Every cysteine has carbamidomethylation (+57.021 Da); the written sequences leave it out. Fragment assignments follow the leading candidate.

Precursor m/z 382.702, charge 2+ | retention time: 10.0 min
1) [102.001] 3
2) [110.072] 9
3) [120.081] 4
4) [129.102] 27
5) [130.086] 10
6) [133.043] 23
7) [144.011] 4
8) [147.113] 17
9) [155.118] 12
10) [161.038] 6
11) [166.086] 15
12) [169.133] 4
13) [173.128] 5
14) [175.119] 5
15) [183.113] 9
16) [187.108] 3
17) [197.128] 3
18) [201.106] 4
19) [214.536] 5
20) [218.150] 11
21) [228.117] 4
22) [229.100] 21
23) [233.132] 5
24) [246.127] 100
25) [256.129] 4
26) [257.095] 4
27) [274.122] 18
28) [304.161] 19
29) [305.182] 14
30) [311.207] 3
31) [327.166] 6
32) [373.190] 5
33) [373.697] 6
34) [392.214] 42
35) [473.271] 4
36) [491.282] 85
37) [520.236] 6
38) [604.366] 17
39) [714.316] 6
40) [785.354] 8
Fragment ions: [(147.113, "y_1"), (218.150, "y_2"), (305.182, "y_3"), (392.214, "y_4"), (491.282, "y_5"), (604.366, "y_6"), (274.122, "b_2"), (373.190, "b_3"), (129.102, "y_1-H2O"), (130.086, "y_1-NH3"), (473.271, "y_5-H2O"), (133.043, "a_1"), (246.127, "a_2"), (373.697, "parent-H2O++"), (187.108, "int VS")]
Proposed sequence: CLVSSAK
Est. probability: 99%
Could also be: none
Theoretical neutral mass: 763.3898 Da
Matched intensity: 69%
Backbone bonds with an ion: 6 of 6
Neutral mass: 763.389 Da
Peptide ends: one end was not made by the enzyme
Residues the ladder does not order: none

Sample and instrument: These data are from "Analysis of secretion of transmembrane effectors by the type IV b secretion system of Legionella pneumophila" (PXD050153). This sample is of Legionella pneumophila origin. Protein cleavage by trypsin. Measured on Q Exactive (HCD).